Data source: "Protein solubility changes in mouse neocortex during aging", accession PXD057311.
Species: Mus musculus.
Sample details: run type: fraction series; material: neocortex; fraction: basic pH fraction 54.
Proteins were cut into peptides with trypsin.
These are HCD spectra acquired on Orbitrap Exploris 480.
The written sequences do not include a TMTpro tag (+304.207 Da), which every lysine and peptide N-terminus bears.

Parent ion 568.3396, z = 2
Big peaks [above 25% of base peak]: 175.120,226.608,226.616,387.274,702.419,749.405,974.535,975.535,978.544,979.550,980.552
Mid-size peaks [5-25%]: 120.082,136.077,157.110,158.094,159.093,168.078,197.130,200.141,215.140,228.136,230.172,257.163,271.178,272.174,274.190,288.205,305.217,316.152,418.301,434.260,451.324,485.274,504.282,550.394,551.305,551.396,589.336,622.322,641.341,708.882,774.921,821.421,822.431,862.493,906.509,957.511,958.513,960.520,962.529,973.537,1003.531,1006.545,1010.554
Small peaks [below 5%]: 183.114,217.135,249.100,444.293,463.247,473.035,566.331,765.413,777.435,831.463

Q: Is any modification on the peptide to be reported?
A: No, there is none to report.

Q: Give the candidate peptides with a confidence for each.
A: EISDIVR
Confidence: 0.95

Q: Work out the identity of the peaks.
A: {"175.120": "y(1)", "274.190": "y(2)", "387.274": "y(3)", "589.336": "y(5)", "702.419": "y(6)", "434.260": "b(1)", "749.405": "b(4)", "862.493": "b(5)", "157.110": "y(1)-18", "158.094": "y(1)-17", "257.163": "y(2)-17", "485.274": "y(4)-17", "316.152": "internal ISD", "305.217": "cleaved tag"}

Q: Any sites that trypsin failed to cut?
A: It has none.

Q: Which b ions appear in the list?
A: b1, b4 and b5.